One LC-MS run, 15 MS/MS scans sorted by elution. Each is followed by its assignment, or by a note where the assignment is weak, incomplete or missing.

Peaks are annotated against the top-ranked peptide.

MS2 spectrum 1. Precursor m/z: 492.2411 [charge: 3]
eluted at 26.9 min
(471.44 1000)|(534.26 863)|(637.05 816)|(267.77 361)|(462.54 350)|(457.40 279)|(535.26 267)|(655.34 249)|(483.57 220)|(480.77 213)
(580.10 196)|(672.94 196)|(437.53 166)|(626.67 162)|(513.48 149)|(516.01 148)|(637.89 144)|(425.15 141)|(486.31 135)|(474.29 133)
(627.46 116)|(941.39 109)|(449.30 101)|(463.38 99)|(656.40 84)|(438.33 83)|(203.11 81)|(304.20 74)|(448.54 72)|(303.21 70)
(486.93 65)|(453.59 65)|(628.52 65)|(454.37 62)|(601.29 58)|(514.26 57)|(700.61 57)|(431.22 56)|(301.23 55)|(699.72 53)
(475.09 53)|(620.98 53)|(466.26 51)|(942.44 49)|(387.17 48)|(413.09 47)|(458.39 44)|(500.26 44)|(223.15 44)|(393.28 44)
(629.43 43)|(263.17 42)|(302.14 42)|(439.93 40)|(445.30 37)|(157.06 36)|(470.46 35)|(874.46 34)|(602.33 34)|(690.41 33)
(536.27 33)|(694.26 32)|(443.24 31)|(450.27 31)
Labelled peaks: 534.26 -> y4 | 267.77 -> y4++ | 690.41 -> y6 +GV | 874.46 -> y8 +PS | 516.01 -> y9++ +R | 580.10 -> y10++ +Q | 637.05 -> y11++ +N | 425.15 -> y11+++ | 694.26 -> y12++ +N[Deamidated] | 203.11 -> b2 +SN[Deamidated] | 445.30 -> b4 +NQ | 601.29 -> b5 +R | 393.28 -> b7++ +PS | 941.39 -> b9 +GV | 471.44 -> b9++ | 655.34 -> b12++ +PDR | 304.20 -> y2-H2O | 486.31 -> p-H2O+++ | 535.26 -> y4 isotope | 942.44 -> b9 isotope
Peptide call: SN[Deamidated]NQRPSGVPDRF
Reliability: 90%
Calculated monoisotopic mass: 1473.6961 Da
Precursor error: +3.7 ppm
Backbone bonds with an ion: 8 of 12
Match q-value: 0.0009
Precursor neutral mass: 1473.701 Da

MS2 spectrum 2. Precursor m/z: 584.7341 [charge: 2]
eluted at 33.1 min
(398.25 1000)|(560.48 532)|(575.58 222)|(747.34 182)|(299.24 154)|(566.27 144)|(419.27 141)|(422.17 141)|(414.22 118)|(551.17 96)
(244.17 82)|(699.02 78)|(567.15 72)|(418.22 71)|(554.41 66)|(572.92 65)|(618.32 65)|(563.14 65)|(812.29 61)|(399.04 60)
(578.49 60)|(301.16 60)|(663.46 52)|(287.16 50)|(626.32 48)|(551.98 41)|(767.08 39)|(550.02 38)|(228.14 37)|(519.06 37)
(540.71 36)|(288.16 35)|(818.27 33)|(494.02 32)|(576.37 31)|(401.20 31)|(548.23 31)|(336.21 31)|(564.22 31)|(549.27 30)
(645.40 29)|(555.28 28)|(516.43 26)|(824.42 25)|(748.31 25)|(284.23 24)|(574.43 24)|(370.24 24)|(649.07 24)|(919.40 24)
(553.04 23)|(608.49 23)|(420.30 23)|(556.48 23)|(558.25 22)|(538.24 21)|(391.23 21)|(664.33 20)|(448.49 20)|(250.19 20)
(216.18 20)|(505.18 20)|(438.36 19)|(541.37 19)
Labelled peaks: 250.19 -> y2 +AC[Carbamidomethyl] | 422.17 -> y4 +AT | 551.17 -> y5 +E | 216.18 -> b3 +GSA | 505.18 -> b5 +C[Carbamidomethyl]E | 618.32 -> b6 +L | 747.34 -> b7 +E | 818.27 -> b8 +A | 919.40 -> b9 +T | 575.58 -> p-H2O++ | 551.98 -> y5 isotope | 748.31 -> b7 isotope
Peptide call: GSAC[Carbamidomethyl]ELEATAC[Carbamidomethyl]
Reliability: 90%
Calculated monoisotopic mass: 1167.4536 Da
Precursor error: +0.0 ppm
Backbone bonds with an ion: 6 of 10
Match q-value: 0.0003
Organism: Homo sapiens
Precursor neutral mass: 1167.454 Da

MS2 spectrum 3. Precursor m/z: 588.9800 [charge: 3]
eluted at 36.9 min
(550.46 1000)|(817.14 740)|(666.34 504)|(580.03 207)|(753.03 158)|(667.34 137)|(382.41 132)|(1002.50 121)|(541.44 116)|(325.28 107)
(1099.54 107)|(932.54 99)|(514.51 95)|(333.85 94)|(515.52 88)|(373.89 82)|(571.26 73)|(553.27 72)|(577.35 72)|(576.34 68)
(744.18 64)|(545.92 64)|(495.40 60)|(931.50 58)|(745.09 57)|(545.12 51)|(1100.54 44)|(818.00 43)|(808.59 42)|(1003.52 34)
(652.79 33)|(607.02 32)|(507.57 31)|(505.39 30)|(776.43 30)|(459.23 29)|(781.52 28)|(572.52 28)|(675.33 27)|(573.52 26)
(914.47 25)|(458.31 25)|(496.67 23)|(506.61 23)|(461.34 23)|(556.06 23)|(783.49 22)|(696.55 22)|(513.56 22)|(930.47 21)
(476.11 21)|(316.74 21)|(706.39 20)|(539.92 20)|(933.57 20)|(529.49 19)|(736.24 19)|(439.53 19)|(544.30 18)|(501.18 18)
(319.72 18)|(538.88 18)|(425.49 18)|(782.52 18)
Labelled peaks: 461.34 -> y4 | 576.34 -> y5 +D | 675.33 -> y6 +V | 776.43 -> y7 +T | 1002.50 -> y9 +PE | 1099.54 -> y10 +P | 550.46 -> y10++ | 607.02 -> y11++ +L | 553.27 -> b5 | 666.34 -> b6 +L | 333.85 -> b6++ | 382.41 -> b7++ +P | 495.40 -> b9++ +PE | 545.92 -> b10++ +T | 652.79 -> b12++ +VD | 753.03 -> b14++ +SL | 817.14 -> b15++ +K | 541.44 -> y10-H2O++ | 667.34 -> b6 isotope | 1003.52 -> y9 isotope | 1100.54 -> y10 isotope
Peptide call: ARNPNLPPETVDSLKN
Reliability: 99%
Calculated monoisotopic mass: 1763.9166 Da
Precursor error: +0.9 ppm
Backbone bonds with an ion: 9 of 15
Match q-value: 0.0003
Organism: Homo sapiens
Precursor neutral mass: 1763.918 Da

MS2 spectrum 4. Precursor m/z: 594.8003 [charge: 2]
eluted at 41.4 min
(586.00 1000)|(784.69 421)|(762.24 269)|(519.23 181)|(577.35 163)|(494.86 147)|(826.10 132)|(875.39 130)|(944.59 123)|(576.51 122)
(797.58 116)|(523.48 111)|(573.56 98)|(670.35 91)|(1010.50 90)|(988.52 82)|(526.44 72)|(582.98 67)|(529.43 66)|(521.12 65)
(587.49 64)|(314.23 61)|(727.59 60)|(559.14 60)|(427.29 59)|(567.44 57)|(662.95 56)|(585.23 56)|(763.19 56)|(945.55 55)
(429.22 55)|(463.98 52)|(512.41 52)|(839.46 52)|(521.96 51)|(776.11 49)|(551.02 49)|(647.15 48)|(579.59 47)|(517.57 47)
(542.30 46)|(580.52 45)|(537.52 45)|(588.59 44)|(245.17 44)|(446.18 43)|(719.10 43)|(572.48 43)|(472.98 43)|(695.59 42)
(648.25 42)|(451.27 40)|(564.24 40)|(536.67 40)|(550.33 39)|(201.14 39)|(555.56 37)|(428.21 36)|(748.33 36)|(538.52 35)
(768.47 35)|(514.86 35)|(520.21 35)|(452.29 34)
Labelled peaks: 519.23 -> y4 | 762.24 -> y6 +DQ | 875.39 -> y7 +I | 988.52 -> y8 +L | 494.86 -> y8++ | 201.14 -> b2 +SL | 314.23 -> b3 +L | 427.29 -> b4 +I | 542.30 -> b5 +D | 670.35 -> b6 +Q | 1010.50 -> b9 +PDK | 586.00 -> p-H2O++ | 520.21 -> y4 isotope | 763.19 -> y6 isotope
Peptide call: SLLIDQPDKC[Carbamidomethyl]
Reliability: 99%
Calculated monoisotopic mass: 1187.5856 Da
Precursor error: +0.4 ppm
Backbone bonds with an ion: 6 of 9
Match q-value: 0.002
Organism: Homo sapiens
Precursor neutral mass: 1187.586 Da

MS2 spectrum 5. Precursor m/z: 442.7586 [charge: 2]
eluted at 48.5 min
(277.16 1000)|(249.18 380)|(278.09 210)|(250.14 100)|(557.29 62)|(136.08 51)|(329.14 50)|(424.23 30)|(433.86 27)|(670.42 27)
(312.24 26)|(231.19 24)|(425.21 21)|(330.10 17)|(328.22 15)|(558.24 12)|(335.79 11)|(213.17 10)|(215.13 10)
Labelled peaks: 557.29 -> y5 | 670.42 -> y6 +L | 215.13 -> b2 +VD | 328.22 -> b3 +L | 425.21 -> b4 +P | 433.86 -> p-H2O++ | 558.24 -> y5 isotope
Peptide call: VDLPAEKL
Reliability: 80%
Could also be: something else - 20%
Precursor neutral mass: 883.503 Da

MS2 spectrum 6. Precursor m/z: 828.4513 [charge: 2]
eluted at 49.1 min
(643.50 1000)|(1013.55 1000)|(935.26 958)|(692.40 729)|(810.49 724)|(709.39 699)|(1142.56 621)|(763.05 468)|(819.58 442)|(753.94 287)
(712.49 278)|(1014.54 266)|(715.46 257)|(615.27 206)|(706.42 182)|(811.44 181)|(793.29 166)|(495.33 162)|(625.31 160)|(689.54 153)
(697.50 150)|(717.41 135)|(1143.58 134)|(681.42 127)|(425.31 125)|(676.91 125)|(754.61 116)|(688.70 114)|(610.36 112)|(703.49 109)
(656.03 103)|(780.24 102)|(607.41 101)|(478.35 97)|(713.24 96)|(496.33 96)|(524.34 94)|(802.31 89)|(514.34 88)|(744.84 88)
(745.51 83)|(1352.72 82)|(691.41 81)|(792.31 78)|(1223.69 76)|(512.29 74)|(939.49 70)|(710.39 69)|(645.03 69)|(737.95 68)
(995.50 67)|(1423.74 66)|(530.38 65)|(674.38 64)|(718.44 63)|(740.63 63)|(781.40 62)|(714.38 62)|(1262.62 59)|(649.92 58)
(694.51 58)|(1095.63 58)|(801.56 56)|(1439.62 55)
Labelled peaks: 717.41 -> y6 | 1013.55 -> y9 +PAQ | 1142.56 -> y10 +E | 715.46 -> y13++ +STV | 514.34 -> b5 | 643.50 -> b6 +E | 939.49 -> b9 +PAQ | 1095.63 -> b10 +R | 1352.72 -> b12 +QE | 676.91 -> b12++ | 1423.74 -> b13 +A | 995.50 -> y9-H2O | 625.31 -> b6-H2O | 712.49 -> b13++ or a7 | 763.05 -> b14++ or y14-H2O++ | 819.58 -> p-H2O++ | 718.44 -> y6 isotope | 1014.54 -> y9 isotope | 1143.58 -> y10 isotope
Peptide call: IISTVEPAQRQEATL
Reliability: 99%
Calculated monoisotopic mass: 1654.8890 Da
Precursor error: -0.6 ppm
Backbone bonds with an ion: 7 of 14
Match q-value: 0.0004
Organism: Homo sapiens
Precursor neutral mass: 1654.888 Da

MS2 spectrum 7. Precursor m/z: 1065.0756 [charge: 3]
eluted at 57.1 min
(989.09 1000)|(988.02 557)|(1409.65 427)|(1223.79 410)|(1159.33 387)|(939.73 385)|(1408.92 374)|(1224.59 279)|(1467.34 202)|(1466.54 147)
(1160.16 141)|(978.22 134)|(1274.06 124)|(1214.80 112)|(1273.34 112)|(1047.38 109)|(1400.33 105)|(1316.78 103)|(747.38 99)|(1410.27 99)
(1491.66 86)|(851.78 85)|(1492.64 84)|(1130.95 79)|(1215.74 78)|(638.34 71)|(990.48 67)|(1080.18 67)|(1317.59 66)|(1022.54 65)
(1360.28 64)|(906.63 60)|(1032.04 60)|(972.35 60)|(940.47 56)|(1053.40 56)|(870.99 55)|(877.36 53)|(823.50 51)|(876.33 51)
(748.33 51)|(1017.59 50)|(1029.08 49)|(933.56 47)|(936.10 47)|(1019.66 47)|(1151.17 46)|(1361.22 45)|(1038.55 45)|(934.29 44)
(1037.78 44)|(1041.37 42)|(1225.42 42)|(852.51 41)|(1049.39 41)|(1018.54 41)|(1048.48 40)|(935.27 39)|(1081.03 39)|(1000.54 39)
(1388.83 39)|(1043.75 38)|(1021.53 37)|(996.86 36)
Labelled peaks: 1022.54 -> y8 | 936.10 -> y15++ | 1000.54 -> y16++ +E | 1130.95 -> y18++ +TC[Carbamidomethyl] | 1159.33 -> y19++ +G | 1223.79 -> y20++ +E | 1273.34 -> y21++ +V | 1316.78 -> y22++ +S | 1408.92 -> y24++ +PS | 939.73 -> y24+++ | 1466.54 -> y25++ +D | 978.22 -> y25+++ | 747.38 -> b7 | 876.33 -> b8 +E | 1400.33 -> y24-H2O++ | 748.33 -> b7 isotope
Peptide call: C[Carbamidomethyl]TDPSSVEGTC[Carbamidomethyl]EEC[Carbamidomethyl]SIDEDC[Carbamidomethyl]KSNN[Deamidated]GRW
Reliability: 80%
Could also be: C[Carbamidomethyl]TDPSSVEGTC[Carbamidomethyl]EEC[Carbamidomethyl]SIDEDC[Carbamidomethyl]KSN[Deamidated]NGRW - 15%
Organism: Homo sapiens
Precursor neutral mass: 3192.205 Da

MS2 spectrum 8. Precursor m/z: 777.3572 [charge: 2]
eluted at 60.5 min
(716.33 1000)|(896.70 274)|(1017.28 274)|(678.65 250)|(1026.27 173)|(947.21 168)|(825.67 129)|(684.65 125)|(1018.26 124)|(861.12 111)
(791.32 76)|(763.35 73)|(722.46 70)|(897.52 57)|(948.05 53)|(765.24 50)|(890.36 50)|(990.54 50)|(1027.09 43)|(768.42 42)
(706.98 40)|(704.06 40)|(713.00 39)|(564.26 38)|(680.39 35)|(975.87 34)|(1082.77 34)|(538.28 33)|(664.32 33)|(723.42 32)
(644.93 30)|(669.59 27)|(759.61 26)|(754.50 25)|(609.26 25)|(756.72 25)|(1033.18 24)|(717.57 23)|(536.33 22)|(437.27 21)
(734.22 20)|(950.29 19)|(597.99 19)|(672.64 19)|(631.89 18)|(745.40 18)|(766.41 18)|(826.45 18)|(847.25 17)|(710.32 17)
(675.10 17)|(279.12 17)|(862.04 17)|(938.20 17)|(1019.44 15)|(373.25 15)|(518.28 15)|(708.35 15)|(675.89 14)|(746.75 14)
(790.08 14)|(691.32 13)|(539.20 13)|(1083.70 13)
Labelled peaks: 564.26 -> y5 | 734.22 -> y7 +GI | 791.32 -> y8 +G | 890.36 -> y9 +V | 437.27 -> b4 | 536.33 -> b5 +V | 664.32 -> b6 +Q | 763.35 -> b7 +V | 990.54 -> b10 +GGI | 716.33 -> y7-H2O | 768.42 -> p-H2O++
Peptide call: GYDTVQVGGISDTNQ
Reliability: 90%
Calculated monoisotopic mass: 1552.7005 Da
Precursor error: -0.4 ppm
Backbone bonds with an ion: 6 of 14
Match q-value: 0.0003
Precursor neutral mass: 1552.700 Da

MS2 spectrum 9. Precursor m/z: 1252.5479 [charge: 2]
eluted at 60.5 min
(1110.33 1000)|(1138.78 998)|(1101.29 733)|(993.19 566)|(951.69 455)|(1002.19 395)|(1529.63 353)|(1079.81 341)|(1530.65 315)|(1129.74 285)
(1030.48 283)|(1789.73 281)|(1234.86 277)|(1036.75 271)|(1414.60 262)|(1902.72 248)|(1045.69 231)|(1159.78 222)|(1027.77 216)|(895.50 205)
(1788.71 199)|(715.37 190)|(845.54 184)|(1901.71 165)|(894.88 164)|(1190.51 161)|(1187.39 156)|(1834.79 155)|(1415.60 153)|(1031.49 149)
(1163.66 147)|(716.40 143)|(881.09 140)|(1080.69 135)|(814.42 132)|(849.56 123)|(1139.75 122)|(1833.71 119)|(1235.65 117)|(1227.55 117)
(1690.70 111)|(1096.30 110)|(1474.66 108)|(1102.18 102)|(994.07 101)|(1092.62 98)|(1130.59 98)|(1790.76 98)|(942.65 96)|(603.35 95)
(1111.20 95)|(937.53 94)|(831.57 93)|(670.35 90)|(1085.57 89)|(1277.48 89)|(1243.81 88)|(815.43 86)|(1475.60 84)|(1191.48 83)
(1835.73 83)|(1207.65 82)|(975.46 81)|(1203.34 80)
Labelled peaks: 603.35 -> y6 | 716.40 -> y7 +L | 815.43 -> y8 +V | 975.46 -> y9 +C[Carbamidomethyl] | 1227.55 -> y11 +HD | 1474.66 -> y13 +C[Carbamidomethyl]S | 1690.70 -> y15 +SE | 1789.73 -> y16 +V | 895.50 -> y16++ | 1079.81 -> y19++ +PRN[Deamidated] | 1159.78 -> y20++ +C[Carbamidomethyl] | 1203.34 -> y21++ +S | 715.37 -> b6 | 814.42 -> b7 +V | 1030.48 -> b9 +SE | 1190.51 -> b10 +C[Carbamidomethyl] | 1277.48 -> b11 +S | 1414.60 -> b12 +H | 1529.63 -> b13 +D | 1788.71 -> b15 +C[Carbamidomethyl]V | 1901.71 -> b16 +L | 951.69 -> b16++ | 1002.19 -> b17++ +T | 1045.69 -> b18++ +S | 1110.33 -> b19++ +E | 1138.78 -> b20++ +G | 1243.81 -> p-H2O++ | 1031.49 -> b9 isotope | 1191.48 -> b10 isotope | 1415.60 -> b12 isotope | 1475.60 -> y13 isotope | 1530.65 -> b13 isotope | 1790.76 -> y16 isotope
Peptide call: VSC[Carbamidomethyl]PRN[Deamidated]VSEC[Carbamidomethyl]SHDC[Carbamidomethyl]VLTSEGPL
Reliability: 98%
Calculated monoisotopic mass: 2503.0778 Da
Precursor error: +1.4 ppm
Backbone bonds with an ion: 17 of 21
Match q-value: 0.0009
Organism: Homo sapiens
Precursor neutral mass: 2503.081 Da

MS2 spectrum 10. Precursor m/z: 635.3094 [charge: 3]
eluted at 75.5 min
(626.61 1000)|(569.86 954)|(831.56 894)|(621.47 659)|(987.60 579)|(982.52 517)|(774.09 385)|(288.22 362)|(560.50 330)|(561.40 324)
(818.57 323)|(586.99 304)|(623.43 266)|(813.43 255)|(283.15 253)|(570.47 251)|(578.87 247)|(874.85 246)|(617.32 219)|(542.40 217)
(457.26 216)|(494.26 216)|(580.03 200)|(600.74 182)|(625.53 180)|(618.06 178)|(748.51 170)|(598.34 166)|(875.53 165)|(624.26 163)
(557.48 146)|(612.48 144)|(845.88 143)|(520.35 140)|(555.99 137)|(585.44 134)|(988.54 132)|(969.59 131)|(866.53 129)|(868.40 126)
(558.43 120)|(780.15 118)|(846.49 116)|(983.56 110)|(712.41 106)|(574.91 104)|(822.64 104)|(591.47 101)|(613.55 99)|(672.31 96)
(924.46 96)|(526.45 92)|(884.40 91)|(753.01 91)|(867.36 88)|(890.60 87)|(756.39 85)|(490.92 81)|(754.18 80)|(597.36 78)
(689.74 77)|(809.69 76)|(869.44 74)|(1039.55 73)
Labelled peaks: 526.45 -> y4 | 625.53 -> y5 +V | 756.39 -> y6 +M | 924.46 -> y8 +PA | 672.31 -> y11++ +RDF | 774.09 -> y13++ +GF | 831.56 -> y14++ +D | 597.36 -> y15+++ +K | 490.92 -> b8++ | 574.91 -> b10++ +PA | 689.74 -> b12++ +MV | 818.57 -> b14++ +QE | 874.85 -> b15++ +L
Peptide call: NKDGFRDFPAMVQELH
Reliability: 99%
Calculated monoisotopic mass: 1902.9047 Da
Precursor error: +0.9 ppm
Backbone bonds with an ion: 10 of 15
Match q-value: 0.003
Organism: Homo sapiens
Precursor neutral mass: 1902.906 Da

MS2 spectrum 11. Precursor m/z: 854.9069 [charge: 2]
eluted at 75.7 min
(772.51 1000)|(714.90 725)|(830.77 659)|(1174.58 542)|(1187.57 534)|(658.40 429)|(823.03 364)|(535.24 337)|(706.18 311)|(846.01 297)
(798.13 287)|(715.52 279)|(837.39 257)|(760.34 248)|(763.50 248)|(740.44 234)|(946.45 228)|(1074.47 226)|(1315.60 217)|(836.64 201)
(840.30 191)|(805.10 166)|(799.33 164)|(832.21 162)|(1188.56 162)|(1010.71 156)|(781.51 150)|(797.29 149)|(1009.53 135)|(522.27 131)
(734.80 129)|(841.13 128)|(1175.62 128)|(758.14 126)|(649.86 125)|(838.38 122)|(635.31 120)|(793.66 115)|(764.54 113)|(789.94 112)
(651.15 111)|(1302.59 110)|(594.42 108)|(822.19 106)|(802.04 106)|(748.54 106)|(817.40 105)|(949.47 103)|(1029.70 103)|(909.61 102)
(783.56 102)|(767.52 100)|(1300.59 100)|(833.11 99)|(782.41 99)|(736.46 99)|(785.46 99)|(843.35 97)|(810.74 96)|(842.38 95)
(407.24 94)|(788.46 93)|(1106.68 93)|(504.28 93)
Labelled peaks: 522.27 -> y4 | 635.31 -> y5 +I | 763.50 -> y6 +Q | 949.47 -> y8 +GE | 1174.58 -> y10 +PQ | 1302.59 -> y11 +Q | 781.51 -> y13++ +MK | 407.24 -> b3 +M[Oxidation]MK | 535.24 -> b4 +Q | 760.34 -> b6 +PQ | 817.40 -> b7 +G | 946.45 -> b8 +E | 1074.47 -> b9 +Q | 1187.57 -> b10 +I | 1315.60 -> b11 +Q | 658.40 -> b11++ | 714.90 -> b12++ +I | 504.28 -> y4-H2O | 772.51 -> b13++ or y13-H2O++ | 846.01 -> p-H2O++ | 764.54 -> y6 isotope | 1175.62 -> y10 isotope | 1188.56 -> b10 isotope
Peptide call: M[Oxidation]MKQPQGEQIQIN[Deamidated]F
Reliability: 85%
Could also be: MM[Oxidation]KQPQGEQIQIN[Deamidated]F - 15%
Calculated monoisotopic mass: 1707.7960 Da
Precursor error: +1.9 ppm
Backbone bonds with an ion: 10 of 13
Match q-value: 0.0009
Organism: Homo sapiens
Precursor neutral mass: 1707.799 Da

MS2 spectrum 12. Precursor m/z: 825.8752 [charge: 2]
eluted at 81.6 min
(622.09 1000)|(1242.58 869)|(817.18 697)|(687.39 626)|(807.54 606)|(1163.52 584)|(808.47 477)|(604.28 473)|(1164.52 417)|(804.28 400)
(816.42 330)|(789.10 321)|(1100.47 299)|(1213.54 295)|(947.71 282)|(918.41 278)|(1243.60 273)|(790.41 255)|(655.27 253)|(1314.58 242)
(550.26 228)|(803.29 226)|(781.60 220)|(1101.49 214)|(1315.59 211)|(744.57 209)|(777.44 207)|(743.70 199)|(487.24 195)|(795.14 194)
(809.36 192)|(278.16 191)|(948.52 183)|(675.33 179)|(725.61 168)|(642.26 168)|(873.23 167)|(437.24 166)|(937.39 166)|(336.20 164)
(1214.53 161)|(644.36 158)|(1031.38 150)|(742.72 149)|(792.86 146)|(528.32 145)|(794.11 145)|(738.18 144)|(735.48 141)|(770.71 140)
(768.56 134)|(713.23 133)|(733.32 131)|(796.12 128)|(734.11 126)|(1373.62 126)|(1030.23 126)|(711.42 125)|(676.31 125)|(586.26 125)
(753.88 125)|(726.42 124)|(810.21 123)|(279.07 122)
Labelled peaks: 279.07 -> y2 +PY | 336.20 -> y3 +G | 437.24 -> y4 +T | 550.26 -> y5 +L | 777.44 -> y8 +GGI | 937.39 -> y9 +C[Carbamidomethyl] | 1163.52 -> y11 +PE | 487.24 -> b4 | 713.23 -> b6 +PE | 873.23 -> b7 +C[Carbamidomethyl] | 1100.47 -> b10 +GGI | 1213.54 -> b11 +L | 1314.58 -> b12 +T | 816.42 -> p-H2O++ | 817.18 -> p-NH3++ | 1101.49 -> b10 isotope | 1164.52 -> y11 isotope | 1214.53 -> b11 isotope | 1315.59 -> b12 isotope
Peptide call: ETQQPEC[Carbamidomethyl]GGILTGPY with an M+1 precursor
Reliability: 90%
Calculated monoisotopic mass: 1648.7403 Da
Backbone bonds with an ion: 7 of 14
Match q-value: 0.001
Organism: Homo sapiens
Precursor neutral mass: 1649.736 Da (M+1 peak)

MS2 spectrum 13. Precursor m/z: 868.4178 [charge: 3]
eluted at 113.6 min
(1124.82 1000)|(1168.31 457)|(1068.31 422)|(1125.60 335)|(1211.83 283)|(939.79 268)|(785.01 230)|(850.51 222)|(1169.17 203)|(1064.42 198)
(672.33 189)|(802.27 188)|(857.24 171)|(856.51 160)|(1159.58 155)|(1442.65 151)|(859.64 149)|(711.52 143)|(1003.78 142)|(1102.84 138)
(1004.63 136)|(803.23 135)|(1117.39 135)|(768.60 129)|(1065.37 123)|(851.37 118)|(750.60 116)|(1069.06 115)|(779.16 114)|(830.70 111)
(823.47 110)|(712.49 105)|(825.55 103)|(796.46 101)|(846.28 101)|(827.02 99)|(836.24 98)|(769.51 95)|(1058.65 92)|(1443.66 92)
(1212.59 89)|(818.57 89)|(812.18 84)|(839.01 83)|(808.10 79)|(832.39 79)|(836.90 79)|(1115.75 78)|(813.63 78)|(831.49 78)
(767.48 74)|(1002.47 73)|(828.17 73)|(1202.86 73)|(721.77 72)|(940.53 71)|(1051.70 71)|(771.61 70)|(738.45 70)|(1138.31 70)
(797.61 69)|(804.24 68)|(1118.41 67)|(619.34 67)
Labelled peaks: 711.52 -> b12++ | 939.79 -> b16++ | 1068.31 -> b18++ +EQ | 1124.82 -> b19++ +I | 1168.31 -> b20++ +S | 1211.83 -> b21++ +S | 1115.75 -> b19-H2O++
Peptide call: FN[Deamidated]EKSKELTTEIDNNIEQISSY
Reliability: 70%
Could also be: something else - 30%
Precursor neutral mass: 2602.232 Da

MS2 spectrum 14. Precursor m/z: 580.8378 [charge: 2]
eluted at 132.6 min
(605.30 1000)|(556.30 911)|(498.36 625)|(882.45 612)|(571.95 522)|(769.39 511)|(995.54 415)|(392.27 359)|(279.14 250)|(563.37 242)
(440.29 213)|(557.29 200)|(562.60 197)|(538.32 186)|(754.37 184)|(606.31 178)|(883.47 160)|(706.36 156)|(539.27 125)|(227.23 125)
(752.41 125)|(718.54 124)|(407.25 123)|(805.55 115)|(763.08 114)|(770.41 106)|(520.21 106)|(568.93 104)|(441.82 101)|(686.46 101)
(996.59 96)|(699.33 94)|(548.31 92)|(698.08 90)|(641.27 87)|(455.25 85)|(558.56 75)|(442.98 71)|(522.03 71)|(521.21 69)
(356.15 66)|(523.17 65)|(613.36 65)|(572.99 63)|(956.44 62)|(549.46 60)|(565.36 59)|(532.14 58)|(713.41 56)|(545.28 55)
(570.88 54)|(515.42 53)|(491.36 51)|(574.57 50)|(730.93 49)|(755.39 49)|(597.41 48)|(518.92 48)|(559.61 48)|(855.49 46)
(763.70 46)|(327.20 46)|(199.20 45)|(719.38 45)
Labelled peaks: 279.14 -> y2 +LF | 392.27 -> y3 +I | 491.36 -> y4 +V | 548.31 -> y5 +G | 605.30 -> y6 +G | 718.54 -> y7 +I | 805.55 -> y8 +S | 356.15 -> b3 +INQ | 556.30 -> b5 +SI | 613.36 -> b6 +G | 769.39 -> b8 +GV | 882.45 -> b9 +I | 995.54 -> b10 +L | 538.32 -> b5-H2O | 752.41 -> b8-NH3 | 571.95 -> p-H2O++ | 557.29 -> b5 isotope | 606.31 -> y6 isotope | 719.38 -> y7 isotope | 770.41 -> b8 isotope | 883.47 -> b9 isotope | 996.59 -> b10 isotope
Peptide call: INQSIGGVILF
Reliability: 99%
Calculated monoisotopic mass: 1159.6601 Da
Precursor error: +0.8 ppm
Backbone bonds with an ion: 8 of 10
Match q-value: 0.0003
Organism: Homo sapiens
Precursor neutral mass: 1159.661 Da

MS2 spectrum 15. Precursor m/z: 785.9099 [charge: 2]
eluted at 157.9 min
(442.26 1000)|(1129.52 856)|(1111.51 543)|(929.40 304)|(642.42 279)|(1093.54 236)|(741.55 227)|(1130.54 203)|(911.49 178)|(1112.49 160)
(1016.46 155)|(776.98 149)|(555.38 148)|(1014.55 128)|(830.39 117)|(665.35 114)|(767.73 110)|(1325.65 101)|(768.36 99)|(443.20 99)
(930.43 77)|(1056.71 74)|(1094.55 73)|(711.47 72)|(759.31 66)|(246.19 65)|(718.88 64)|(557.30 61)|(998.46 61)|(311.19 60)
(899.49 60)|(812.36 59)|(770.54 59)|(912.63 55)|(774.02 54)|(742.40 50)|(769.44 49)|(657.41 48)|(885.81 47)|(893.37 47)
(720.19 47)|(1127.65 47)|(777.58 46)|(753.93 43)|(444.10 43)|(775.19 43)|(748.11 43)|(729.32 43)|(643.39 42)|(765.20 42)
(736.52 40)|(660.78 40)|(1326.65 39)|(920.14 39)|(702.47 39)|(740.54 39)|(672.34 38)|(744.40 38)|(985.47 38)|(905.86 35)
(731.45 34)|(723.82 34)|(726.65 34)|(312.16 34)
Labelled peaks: 246.19 -> y2 +NL | 442.26 -> y4 +PV | 555.38 -> y5 +L | 642.42 -> y6 +S | 741.55 -> y7 +V | 899.49 -> y9 +GT | 1014.55 -> y10 +N[Deamidated] | 1127.65 -> y11 +L | 557.30 -> b4 | 672.34 -> b5 +N[Deamidated] | 729.32 -> b6 +G | 830.39 -> b7 +T | 929.40 -> b8 +V | 1016.46 -> b9 +S | 1129.52 -> b10 +L | 1325.65 -> b12 +PV | 812.36 -> b7-H2O | 911.49 -> b8-H2O | 998.46 -> b9-H2O | 1111.51 -> b10-H2O | 776.98 -> p-H2O++ | 443.20 -> y4 isotope | 643.39 -> y6 isotope | 742.40 -> y7 isotope | 912.63 -> b8-H2O isotope | 930.43 -> b8 isotope | 1130.54 -> b10 isotope | 1326.65 -> b12 isotope
Peptide call: EQWLN[Deamidated]GTVSLPVNL
Reliability: 99%
Calculated monoisotopic mass: 1569.8039 Da
Precursor error: +0.9 ppm
Backbone bonds with an ion: 9 of 13
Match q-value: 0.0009
Organism: Homo sapiens
Precursor neutral mass: 1569.805 Da

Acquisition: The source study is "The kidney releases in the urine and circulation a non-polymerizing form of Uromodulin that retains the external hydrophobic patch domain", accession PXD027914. The biological source of the sample is Homo sapiens. Sample conditions: method: Orbitrap Fusion Lumos, chymotrypsin digest, CID. Proteins were subjected to digestion with chymotrypsin. Acquired with CID fragmentation. Fragment tolerance: 0.5 m/z.